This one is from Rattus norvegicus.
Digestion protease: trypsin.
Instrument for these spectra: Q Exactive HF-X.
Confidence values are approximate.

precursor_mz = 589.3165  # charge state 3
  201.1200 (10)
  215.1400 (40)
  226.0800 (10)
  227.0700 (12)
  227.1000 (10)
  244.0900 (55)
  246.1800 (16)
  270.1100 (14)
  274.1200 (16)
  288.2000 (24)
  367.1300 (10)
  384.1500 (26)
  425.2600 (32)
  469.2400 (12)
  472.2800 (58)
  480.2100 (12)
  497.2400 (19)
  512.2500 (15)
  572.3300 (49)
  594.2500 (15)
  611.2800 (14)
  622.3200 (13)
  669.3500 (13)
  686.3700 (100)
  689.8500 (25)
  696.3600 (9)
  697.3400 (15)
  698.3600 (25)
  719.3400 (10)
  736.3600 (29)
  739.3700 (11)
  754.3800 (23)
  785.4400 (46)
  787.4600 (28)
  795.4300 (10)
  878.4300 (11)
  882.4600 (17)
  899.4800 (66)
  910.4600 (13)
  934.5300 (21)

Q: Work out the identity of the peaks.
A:
215.1400  a2
270.1100  internal-PGD
288.2000  y2
384.1500  internal-PGDN
425.2600  y3
572.3300  y4
611.2800  internal-PGDNLN
622.3200  b6-H2O
669.3500  y5-NH3
686.3700  y5
689.8500  y12-NH3^2
698.3600  y12^2
736.3600  b7-H2O
754.3800  b7
785.4400  y6
882.4600  y7-NH3
899.4800  y7

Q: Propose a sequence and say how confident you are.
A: ELKPGDNLNVNFHLR
Estimated probability: 0.99

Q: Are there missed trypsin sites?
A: Missed sites: 0.

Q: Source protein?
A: Complement C3 (C3, P01026), residues 463 to 477.

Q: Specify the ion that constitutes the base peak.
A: It is y5 at m/z 686.3700: the last 5 residues (NFHLR), charge 1+.